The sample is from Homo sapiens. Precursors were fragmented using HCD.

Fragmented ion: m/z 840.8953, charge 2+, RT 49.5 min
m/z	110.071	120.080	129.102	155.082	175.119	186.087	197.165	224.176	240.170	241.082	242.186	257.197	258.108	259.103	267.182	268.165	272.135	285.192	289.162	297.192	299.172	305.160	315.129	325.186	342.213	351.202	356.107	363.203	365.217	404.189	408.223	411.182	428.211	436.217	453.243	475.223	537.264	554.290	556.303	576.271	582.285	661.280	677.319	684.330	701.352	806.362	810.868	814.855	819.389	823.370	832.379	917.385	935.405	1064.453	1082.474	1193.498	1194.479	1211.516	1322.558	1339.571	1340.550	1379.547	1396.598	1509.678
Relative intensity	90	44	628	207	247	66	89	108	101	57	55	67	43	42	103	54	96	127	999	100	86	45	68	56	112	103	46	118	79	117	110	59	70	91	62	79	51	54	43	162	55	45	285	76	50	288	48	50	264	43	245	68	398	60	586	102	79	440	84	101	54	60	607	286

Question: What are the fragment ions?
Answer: 175.119 y1, 289.162 y2, 404.189 y3, 475.223 y4, 576.271 y5, 677.319 y6, 806.362 y7, 935.405 y8, 1082.474 y9, 1211.516 y10, 1339.571 y11, 1396.598 y12, 1509.678 y13, 285.192 b2, 342.213 b3, 272.135 y2-NH3, 1193.498 y10-H2O, 1194.479 y10-NH3, 1322.558 y11-NH3, 661.280 y11-H2O^2+, 267.182 b2-H2O, 268.165 b2-NH3, 325.186 b3-NH3, 453.243 b4-NH3, 582.285 b5-NH3, 257.197 a2, 832.379 prec-NH3^2+, 186.087 int. GQ, 258.108 int. QE, 299.172 int. LGQ, 315.129 int. GQE, 428.211 int. LGQE, 120.080 immonium F

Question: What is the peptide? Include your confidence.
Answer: [+43.0058]-KLGQEFEETTADNR - 99%

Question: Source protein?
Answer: Myelin P2 protein (PMP2, P02689), residues 66 to 79.

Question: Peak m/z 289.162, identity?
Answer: m/z 289.162 is identified as y2, representing the last 2 residues (NR), charge 1+.

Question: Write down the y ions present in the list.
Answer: y1, y2, y3, y4, y5, y6, y7, y8, y9, y10, y11, y12 and y13.

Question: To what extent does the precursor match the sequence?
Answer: m/z calculated: 840.8948. Resulting error: +0.6 ppm.